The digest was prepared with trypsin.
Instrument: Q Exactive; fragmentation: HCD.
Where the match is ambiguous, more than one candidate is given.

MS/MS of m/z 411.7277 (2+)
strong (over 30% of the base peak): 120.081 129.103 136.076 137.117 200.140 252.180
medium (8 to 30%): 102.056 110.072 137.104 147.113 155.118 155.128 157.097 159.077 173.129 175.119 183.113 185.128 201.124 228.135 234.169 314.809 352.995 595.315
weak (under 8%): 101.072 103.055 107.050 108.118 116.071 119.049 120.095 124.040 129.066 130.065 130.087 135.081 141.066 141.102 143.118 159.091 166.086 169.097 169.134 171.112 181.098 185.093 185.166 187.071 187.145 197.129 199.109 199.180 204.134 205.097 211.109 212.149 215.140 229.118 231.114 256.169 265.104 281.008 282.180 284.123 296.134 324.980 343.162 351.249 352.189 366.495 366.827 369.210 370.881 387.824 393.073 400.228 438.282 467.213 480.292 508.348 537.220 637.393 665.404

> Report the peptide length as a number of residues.
The peptide is 7 residues long.

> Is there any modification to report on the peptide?
Modified: yes (a heavy SILAC label on K7).

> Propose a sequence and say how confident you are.
NLDIDPK(+8), probability 0.90

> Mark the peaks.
{"y1-H2O+": 137.117, "y1+": 155.128, "a2+": 200.140, "b2-NH3+": 211.109, "b2+": 228.135, "y2-H2O+": 234.169, "y2+": 252.180, "b3+": 343.162, "y4+": 480.292, "y5+": 595.315}

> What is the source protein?
La-related protein 1 (LARP1, Q6PKG0, Homo sapiens), residues 1004 to 1010.

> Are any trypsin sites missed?
None were missed.

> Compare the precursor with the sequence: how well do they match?
Since the calculated m/z is 411.7260, the error works out to +4.1 ppm.